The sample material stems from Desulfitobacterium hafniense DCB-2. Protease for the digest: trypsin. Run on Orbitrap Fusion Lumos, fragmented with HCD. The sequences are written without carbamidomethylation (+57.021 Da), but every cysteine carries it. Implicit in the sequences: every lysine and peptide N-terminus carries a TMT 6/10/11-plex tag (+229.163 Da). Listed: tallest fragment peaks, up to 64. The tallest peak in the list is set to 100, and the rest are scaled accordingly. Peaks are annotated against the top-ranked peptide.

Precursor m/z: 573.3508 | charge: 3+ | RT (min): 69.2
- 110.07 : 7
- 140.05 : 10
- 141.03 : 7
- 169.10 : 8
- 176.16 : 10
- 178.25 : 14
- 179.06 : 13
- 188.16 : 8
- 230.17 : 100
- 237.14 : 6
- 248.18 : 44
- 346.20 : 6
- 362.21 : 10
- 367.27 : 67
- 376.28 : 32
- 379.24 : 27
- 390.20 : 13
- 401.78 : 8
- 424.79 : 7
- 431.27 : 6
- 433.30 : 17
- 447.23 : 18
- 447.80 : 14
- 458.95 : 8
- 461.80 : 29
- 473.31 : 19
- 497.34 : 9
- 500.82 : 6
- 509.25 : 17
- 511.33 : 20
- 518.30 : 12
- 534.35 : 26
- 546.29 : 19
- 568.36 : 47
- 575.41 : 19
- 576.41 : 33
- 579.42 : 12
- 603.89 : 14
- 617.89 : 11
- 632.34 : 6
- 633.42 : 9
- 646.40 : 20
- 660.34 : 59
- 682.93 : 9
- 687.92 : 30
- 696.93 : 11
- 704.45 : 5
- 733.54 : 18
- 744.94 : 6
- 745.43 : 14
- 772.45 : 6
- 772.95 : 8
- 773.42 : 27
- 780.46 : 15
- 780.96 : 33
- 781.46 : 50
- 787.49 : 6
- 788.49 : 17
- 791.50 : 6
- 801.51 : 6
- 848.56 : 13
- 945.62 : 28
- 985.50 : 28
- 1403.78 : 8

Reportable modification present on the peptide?
No.

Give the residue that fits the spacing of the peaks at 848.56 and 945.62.
The two peaks differ by 97.06; this matches proline (P), residue mass 97.05.

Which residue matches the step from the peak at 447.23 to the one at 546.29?
gap=99.06; residue=valine (V); residue mass=99.07

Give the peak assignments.
230.17 = tag ion; 362.21 = a1; 367.27 = y2^2+; 376.28 = y1; 390.20 = b1; 424.79 = y3^2+; 447.23 = b2; 473.31 = y4^2+; 518.30 = a3; 546.29 = b3; 632.34 = a4; 660.34 = b4; 733.54 = y2; 745.43 = a5; 773.42 = b5; 848.56 = y3; 945.62 = y4; 985.50 = b7

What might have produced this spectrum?
CGVNLPDKK (confidence 0.99)

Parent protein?
Large ribosomal subunit protein uL24 (rplX, Q250M1), residues 104 to 112.

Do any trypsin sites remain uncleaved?
Missed sites: 1, after K8.